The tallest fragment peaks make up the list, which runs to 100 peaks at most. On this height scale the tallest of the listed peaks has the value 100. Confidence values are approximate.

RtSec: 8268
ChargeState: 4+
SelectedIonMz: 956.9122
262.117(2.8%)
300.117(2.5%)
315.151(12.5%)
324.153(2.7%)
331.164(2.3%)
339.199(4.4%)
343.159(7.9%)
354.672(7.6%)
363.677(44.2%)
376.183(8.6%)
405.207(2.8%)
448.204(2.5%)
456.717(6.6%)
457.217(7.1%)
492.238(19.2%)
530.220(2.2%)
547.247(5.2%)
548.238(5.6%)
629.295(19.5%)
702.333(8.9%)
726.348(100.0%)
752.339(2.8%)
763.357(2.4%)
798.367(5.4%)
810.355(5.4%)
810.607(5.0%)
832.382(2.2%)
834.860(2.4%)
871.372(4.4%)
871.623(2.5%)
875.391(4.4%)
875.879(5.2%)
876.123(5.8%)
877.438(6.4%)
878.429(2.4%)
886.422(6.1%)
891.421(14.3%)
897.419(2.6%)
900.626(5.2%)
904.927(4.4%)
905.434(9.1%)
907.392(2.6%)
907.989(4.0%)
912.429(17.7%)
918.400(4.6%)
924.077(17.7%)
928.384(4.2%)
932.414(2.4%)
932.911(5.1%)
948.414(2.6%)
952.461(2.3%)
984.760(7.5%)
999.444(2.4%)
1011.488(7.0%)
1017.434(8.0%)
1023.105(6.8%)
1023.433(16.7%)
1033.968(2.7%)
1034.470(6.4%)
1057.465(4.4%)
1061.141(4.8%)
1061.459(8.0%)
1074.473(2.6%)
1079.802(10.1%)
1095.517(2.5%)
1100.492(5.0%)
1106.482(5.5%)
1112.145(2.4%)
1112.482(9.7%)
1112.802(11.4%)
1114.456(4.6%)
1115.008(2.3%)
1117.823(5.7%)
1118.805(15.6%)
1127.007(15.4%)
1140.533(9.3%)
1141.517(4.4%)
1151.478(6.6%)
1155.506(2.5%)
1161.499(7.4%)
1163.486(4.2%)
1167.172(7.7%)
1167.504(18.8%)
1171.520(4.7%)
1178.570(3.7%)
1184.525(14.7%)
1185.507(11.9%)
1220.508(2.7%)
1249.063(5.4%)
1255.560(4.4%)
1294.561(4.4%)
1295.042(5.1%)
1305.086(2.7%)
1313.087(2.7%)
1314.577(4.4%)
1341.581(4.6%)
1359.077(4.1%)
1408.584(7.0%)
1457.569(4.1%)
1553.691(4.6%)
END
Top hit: DLFNGLDS[+79.9663]EEEKDGEEEVRPSNDEVWPHSTER 99%
Formula: C157H235N44O66P; Explained intensity: 47%; Cleavages seen: 17 of 31; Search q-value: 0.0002; From protein: LysM and putative peptidoglycan-binding domain-containing protein 1 (LYSMD1, H9Z8T1); Species: Macaca mulatta; Residues whose order the peaks leave open: D1-F3, N4-G5, L6-D7, S8-E10, E11-K12, G14-E15, V18-R19, P20-N22, T30-R32
Explained peaks:
405.207: y3
492.238: y4
629.295: y5
315.151: y5++
726.348: y6
363.677: y6++
912.429: y7
456.717: y7++
1011.488: y8
1140.533: y9
1255.560: y10
1553.691: y13
904.927: y15++
1033.968: y17++
1127.007: y19++
1184.525: y20++
1313.087: y22++
1017.434: y25+++
376.183: b3
547.247: b5
1457.569: b12
354.672: y6-H2O++
448.204: y7-NH3++
530.220: b5-NH3
932.414: precursor-H3PO4++++
262.117: int(FN)
457.217: y7++ isotope
905.434: y15++ isotope
1034.470: y17++ isotope

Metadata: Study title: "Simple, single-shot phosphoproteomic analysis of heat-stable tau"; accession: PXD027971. Species listed for the study: Macaca mulatta and Rattus norvegicus. Heat-stable (boiled, high salt, beta-mercaptoethanol) brain lysate; DTT or TCEP reduction, iodoacetamide alkylation, trypsin digestion, C18 desalting; total or TiO2-enriched phosphopeptides; nanoAcquity C18 140 min gradient, Q Exactive Plus, top-20 DDA HCD. Conditions of this sample: material: dorsolateral prefrontal cortex; time: 25.3 years of age; age group: aged; extract: heat-stable fraction, TiO2 phosphopeptide enrichment. The proteins had been digested by trypsin.